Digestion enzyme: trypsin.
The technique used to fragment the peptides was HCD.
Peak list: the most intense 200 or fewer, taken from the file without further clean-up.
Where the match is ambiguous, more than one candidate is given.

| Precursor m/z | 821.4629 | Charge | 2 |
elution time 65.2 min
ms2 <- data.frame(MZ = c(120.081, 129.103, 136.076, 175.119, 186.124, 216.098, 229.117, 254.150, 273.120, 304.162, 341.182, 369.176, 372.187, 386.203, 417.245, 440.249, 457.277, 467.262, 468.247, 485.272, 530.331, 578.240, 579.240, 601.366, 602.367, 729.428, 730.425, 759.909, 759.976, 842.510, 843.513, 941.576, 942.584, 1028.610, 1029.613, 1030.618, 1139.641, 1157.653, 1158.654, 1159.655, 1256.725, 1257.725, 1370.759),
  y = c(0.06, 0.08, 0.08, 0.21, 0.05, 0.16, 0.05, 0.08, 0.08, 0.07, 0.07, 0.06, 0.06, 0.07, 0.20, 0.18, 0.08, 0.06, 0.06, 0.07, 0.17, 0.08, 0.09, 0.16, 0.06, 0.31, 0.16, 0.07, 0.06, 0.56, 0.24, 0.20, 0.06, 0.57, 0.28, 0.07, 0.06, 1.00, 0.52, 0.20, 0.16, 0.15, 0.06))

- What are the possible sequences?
  LGTNVESVLQAIIER
Certainty: almost certain, 99%

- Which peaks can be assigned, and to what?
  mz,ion
1157.653,y10
1028.610,y9
842.510,y7
1158.654,y10 13C
729.428,y6
1029.613,y9 13C
843.513,y7 13C
175.119,y1
417.245,y3
941.576,y8
1159.655,y10 13C2
530.331,y4
216.098,internal TN
1256.725,y11
730.425,y6 13C
601.366,y5
1257.725,y11 13C
457.277,a5
273.120,internal GTN
254.150,b3-18
485.272,b5
1030.618,y9 13C2
304.162,y2
386.203,b4
369.176,b4-17
942.584,y8 13C
1139.641,y10-18
468.247,b5-17
372.187,internal GTNV
1370.759,y12
467.262,b5-18
602.367,y5 13C
229.117,internal VE

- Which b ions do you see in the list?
  b4 and b5.

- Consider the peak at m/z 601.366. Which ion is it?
  That peak, m/z 601.366, is y5: the last 5 residues (AIIER), charge 1+.